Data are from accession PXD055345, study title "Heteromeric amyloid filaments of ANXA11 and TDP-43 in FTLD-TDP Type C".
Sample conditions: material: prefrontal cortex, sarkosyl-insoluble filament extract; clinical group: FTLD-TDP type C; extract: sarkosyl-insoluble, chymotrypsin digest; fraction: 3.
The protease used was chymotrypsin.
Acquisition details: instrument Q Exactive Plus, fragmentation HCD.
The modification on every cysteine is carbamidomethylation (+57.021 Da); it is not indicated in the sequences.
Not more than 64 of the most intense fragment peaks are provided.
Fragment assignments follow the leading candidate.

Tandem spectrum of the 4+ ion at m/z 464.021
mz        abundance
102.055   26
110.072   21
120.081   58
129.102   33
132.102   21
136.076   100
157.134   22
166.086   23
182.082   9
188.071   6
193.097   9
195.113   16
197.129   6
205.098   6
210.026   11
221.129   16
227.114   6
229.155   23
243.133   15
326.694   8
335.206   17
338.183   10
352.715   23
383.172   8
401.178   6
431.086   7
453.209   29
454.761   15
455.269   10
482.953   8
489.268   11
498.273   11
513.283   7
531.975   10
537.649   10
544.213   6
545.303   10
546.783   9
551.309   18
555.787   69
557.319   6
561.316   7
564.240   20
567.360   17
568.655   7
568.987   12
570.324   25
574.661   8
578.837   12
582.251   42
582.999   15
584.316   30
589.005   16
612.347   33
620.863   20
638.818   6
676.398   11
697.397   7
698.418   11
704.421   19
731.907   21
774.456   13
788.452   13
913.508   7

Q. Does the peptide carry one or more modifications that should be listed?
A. The answer is no.

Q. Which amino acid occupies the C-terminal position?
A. Leucine or isoleucine, symbol L/I.

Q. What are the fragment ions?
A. y1+ = 132.102, y9++ = 578.837, b4+ = 455.269, b5+ = 584.316, b6+ = 697.397, b10++ = 612.347, b11++ = 676.398, b13+++ = 531.975, b14+++ = 574.661, y2-NH3+ = 243.133, y9-NH3++ = 570.324, b13-H2O++ = 788.452, a2+ = 157.134, Imm-E = 102.055

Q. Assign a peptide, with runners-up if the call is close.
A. ALRNELIRQEKLEQL (0.99)

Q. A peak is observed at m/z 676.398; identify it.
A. The peak at m/z 676.398 comes from b11++, that is, the first 11 residues (ALRNELIRQEK), charge 2+.

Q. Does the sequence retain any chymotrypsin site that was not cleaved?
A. The chain stayed uncut after L2, L6 and L12, which makes 3.

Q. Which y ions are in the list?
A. y1 and y9.